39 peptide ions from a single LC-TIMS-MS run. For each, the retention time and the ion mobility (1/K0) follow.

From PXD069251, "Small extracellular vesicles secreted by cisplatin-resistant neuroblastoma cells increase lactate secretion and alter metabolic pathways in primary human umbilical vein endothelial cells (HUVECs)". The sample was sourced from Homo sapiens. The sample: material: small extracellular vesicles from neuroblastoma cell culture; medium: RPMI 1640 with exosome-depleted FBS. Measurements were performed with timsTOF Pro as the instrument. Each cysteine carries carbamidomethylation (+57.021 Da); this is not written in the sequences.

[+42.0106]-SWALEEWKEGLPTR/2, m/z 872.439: 47.8 min, 1/K0 1.127
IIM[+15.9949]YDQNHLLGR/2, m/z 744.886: 25.1 min, 1/K0 1.037
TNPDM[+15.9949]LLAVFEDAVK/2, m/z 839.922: 55.6 min, 1/K0 1.065
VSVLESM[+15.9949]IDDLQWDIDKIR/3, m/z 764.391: 50.3 min, 1/K0 0.996
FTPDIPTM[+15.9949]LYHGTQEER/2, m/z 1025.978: 31.3 min, 1/K0 1.219
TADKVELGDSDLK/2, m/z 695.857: 18.0 min, 1/K0 1.012
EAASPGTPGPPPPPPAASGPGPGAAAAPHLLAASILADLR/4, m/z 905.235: 52.5 min, 1/K0 1.191
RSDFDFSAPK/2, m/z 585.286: 20.4 min, 1/K0 0.899
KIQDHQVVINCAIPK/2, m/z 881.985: 20.1 min, 1/K0 1.093
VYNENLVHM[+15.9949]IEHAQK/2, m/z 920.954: 21.2 min, 1/K0 1.174
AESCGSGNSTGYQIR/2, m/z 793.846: 13.6 min, 1/K0 1.009
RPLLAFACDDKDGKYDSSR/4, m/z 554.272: 20.3 min, 1/K0 0.834
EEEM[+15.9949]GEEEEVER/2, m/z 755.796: 11.7 min, 1/K0 0.984
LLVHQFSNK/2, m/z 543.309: 15.4 min, 1/K0 0.875
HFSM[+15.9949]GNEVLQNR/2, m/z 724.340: 13.7 min, 1/K0 0.982
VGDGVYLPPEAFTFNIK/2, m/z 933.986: 50.3 min, 1/K0 1.140
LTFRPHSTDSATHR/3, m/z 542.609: 9.8 min, 1/K0 0.834
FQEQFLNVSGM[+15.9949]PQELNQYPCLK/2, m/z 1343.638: 42.4 min, 1/K0 1.327
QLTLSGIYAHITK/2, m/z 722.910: 35.6 min, 1/K0 1.063
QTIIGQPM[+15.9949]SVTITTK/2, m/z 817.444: 28.1 min, 1/K0 1.072
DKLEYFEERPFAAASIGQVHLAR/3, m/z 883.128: 37.4 min, 1/K0 1.104
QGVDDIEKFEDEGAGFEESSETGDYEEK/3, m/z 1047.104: 37.0 min, 1/K0 0.991
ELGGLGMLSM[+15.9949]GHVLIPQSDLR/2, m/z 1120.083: 44.0 min, 1/K0 1.319
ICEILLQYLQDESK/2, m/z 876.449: 47.9 min, 1/K0 1.088
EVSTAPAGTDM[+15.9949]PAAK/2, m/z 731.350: 11.9 min, 1/K0 0.981
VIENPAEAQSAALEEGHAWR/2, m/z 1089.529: 30.3 min, 1/K0 1.221
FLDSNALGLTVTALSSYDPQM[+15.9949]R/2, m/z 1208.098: 52.8 min, 1/K0 1.275
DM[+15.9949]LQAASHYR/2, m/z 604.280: 12.8 min, 1/K0 0.937
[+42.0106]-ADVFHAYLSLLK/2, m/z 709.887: 53.2 min, 1/K0 1.016
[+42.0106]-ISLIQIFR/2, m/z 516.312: 55.1 min, 1/K0 0.858
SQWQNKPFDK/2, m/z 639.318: 14.1 min, 1/K0 0.932
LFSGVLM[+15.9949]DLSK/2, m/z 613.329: 40.2 min, 1/K0 0.910
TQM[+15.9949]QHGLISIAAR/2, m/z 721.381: 20.0 min, 1/K0 1.005
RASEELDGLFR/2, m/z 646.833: 27.9 min, 1/K0 0.937
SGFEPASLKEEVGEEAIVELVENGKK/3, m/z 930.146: 44.5 min, 1/K0 1.160
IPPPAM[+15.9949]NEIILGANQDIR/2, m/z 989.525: 35.0 min, 1/K0 1.166
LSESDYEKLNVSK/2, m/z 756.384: 21.0 min, 1/K0 1.055
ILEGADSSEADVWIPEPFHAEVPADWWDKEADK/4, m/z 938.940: 51.5 min, 1/K0 1.039
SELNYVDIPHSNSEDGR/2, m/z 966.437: 24.8 min, 1/K0 1.123